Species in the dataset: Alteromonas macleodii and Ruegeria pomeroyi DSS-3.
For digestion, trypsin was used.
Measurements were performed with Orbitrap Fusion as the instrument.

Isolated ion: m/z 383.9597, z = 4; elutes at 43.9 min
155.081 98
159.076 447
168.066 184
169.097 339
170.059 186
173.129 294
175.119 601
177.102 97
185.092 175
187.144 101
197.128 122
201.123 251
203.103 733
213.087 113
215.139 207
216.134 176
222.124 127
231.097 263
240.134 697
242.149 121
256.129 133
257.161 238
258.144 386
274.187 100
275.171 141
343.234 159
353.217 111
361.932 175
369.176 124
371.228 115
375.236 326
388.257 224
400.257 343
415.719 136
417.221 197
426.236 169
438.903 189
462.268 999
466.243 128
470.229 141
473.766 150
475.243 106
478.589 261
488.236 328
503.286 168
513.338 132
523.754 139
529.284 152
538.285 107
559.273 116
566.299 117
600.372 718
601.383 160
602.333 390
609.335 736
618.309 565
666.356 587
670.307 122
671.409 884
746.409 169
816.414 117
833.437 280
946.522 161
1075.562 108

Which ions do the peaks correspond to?
a2 at 173.13, b2 at 201.12, y2-H2O at 257.16, y2-NH3 at 258.14, y2 at 275.17, y3-NH3 at 371.23, y3 at 388.26, y7++ at 417.22, y8++ at 473.77, y12+++ at 478.59, int TEKE at 488.24, y4 at 503.29, y9-H2O++ at 529.28, y9++ at 538.29, y10++ at 602.33, y5 at 618.31, y6 at 746.41, y7-NH3 at 816.41, y7 at 833.44, y8 at 946.52, y9 at 1075.56

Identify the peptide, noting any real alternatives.
VTEKEISKDDLQK
Reliability: 0.99

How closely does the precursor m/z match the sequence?
That is an error of +0.2 ppm, since the calculated m/z is 383.9596.